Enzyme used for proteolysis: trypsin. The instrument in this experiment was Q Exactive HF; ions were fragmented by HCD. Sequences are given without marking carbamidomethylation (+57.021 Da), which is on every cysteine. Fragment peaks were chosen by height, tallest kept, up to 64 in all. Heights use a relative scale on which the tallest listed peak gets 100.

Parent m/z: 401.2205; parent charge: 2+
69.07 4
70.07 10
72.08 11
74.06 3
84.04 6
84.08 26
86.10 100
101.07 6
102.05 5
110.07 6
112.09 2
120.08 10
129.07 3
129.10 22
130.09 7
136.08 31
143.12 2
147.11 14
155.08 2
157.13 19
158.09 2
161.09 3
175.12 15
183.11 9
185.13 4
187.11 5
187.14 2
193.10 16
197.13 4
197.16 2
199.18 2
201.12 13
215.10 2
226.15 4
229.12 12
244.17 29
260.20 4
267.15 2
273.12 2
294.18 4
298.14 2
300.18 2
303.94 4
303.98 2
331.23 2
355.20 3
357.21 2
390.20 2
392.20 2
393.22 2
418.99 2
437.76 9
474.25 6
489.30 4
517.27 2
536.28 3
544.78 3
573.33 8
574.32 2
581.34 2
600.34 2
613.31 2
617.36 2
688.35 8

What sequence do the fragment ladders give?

The neutral mass is 800.426 Da for the 2+ precursor at m/z 401.2205.

The y series is read from the C-terminus and starts from water plus a proton (19.018):
y1 147.11: +128.09 = K
y2 244.17: +97.06 = P
y4 474.25: +230.08 = a gap that may be E + T (this step gives no order)
y5 573.33: +99.08 = V
y6 688.35: +115.02 = D
Final y -> MH+: 113.08 = L/I

What the steps support is LDV{230.08}PK; they leave the rest open. Mass does not tell L from I, so L stands for either.

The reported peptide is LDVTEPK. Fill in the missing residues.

230.08 Da is TE, whose residues add up to 230.090.
Its calculated mass is 800.428 Da, and the precursor gives 800.426.

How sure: 0.99
Fragment annotation: 147.11: y1 +K, 244.17: y2 +P, 474.25: y4 +TE, 573.33: y5 +V, 688.35: y6 +D, 229.12: b2 +LD, 129.10: y1-H2O, 130.09: y1-NH3, 226.15: y2-H2O, 355.20: y3-H2O, 201.12: a2, 187.11: internal-DV-CO, 215.10: internal-DV, 70.07: immonium P, 72.08: immonium V, 74.06: immonium T, 84.04: immonium E-H2O, 84.08: immonium K-NH3, 86.10: immonium L/I, 102.05: immonium E